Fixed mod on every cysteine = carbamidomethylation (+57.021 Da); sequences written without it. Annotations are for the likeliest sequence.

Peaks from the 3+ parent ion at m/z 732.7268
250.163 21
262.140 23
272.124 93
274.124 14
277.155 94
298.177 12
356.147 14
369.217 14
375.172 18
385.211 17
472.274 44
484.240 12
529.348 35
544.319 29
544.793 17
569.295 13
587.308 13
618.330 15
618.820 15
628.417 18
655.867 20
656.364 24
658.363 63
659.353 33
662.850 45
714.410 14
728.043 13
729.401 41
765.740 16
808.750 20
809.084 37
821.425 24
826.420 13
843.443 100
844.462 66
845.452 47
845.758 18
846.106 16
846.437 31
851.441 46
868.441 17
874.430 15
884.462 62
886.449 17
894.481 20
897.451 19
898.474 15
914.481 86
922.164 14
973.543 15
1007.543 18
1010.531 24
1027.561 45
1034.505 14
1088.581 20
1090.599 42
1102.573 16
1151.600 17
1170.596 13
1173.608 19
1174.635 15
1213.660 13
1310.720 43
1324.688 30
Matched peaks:
  843.443 y8
  272.124 b3
  914.481 y9
  658.363 y6
  1027.561 y10
  1310.720 y13
  729.401 y7
  544.319 y5
  1010.531 y10-17
  656.364 y13^2 iso1
  655.867 y13^2
  897.451 y9-17
  1151.600 b12-18
  886.449 b9
  385.211 b4
  868.441 b9-18
  826.420 y8-17
  587.308 b6
  1213.660 y12
  569.295 b6-18
Leading candidate: DGVLTTLDAPSVLANANAQVAR
Estimated probability: 99%
Alternatives: none found
Chemical formula: C93H158N28O33
Matched intensity: 39%
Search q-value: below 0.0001
From protein: Amidohydrolase domain protein (MXAN_5705, Q1D0I0)
Protein positions: 415-436
Observed mass: 2195.159 Da

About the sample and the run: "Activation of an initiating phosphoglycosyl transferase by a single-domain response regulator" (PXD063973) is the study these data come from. Sampled organism(s): Myxococcus xanthus DK 1622. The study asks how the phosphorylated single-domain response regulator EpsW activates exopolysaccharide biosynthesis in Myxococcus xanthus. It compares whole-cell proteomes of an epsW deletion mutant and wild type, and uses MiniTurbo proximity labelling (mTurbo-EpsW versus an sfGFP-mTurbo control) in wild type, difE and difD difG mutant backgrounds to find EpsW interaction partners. Sample conditions: strain: DK1622 background; material: cells. The peptides result from digestion with trypsin. Instrument and fragmentation method: Orbitrap Exploris 480, HCD.